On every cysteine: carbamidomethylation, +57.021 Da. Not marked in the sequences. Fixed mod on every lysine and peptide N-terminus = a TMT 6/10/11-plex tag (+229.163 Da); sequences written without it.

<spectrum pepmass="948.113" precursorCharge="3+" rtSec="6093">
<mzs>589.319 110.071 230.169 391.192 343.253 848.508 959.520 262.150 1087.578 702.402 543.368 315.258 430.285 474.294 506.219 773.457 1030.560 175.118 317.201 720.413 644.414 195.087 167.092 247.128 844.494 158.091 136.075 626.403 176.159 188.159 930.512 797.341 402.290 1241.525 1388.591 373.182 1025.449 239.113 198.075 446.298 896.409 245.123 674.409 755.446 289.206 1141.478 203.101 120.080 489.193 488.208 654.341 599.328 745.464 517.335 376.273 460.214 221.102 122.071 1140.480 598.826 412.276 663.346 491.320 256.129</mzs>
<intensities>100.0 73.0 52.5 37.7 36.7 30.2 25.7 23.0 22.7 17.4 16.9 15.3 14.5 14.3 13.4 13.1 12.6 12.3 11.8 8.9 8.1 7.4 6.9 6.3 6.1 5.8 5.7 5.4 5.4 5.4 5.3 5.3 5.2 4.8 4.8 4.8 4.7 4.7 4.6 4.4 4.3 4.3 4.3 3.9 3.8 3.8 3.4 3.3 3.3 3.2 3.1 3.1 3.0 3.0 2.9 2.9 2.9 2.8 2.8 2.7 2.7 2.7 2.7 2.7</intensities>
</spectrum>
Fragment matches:
  175.118 y1 +R
  262.150 y2 +S
  391.192 y3 +E
  506.219 y4 +N(+0.98)
  797.341 y6 +YQ
  896.409 y7 +V
  1025.449 y8 +E
  1140.480 y9 +D
  1241.525 y10 +T
  1388.591 y11 +F
  317.201 b1 +S
  430.285 b2 +L
  543.368 b3 +L
  644.414 b4 +T
  773.457 b5 +E
  844.494 b6 +A
  959.520 b7 +D
  1030.560 b8 +A
  1087.578 b9 +G
  663.346 b11++ +HT
  158.091 y1-NH3
  245.123 y2-NH3
  373.182 y3-H2O
  488.208 y4-H2O
  489.193 y4-NH3
  1141.478 y20-H2O++
  412.276 b2-H2O
  626.403 b4-H2O
  755.446 b5-H2O
  654.341 b11-H2O++
  289.206 a1
  402.290 a2
  745.464 a5
  167.092 GH-CO internal
  195.087 GH internal
  221.102 HT-H2O internal
  239.113 HT internal
  110.071 imm(H)
  120.080 imm(F)
  136.075 imm(Y)
  230.169 tag ion
Shortlist: {"SLLTEADAGHTEFTDEVYQN(+0.98)ESR": "secure"}
Organism: Homo sapiens
Precursor neutral mass: 2841.317 Da

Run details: Source organism: Homo sapiens. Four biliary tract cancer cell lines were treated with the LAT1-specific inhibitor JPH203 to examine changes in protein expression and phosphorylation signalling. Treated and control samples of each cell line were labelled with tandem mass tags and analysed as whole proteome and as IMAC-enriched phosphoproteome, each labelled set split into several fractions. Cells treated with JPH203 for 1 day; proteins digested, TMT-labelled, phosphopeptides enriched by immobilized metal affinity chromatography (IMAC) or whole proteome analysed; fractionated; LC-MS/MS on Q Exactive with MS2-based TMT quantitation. Recorded for this sample: strain: KKU-213; material: biliary tract cancer cells; extract: whole proteome. Proteins were proteolysed with trypsin. Acquisition was done on Q Exactive.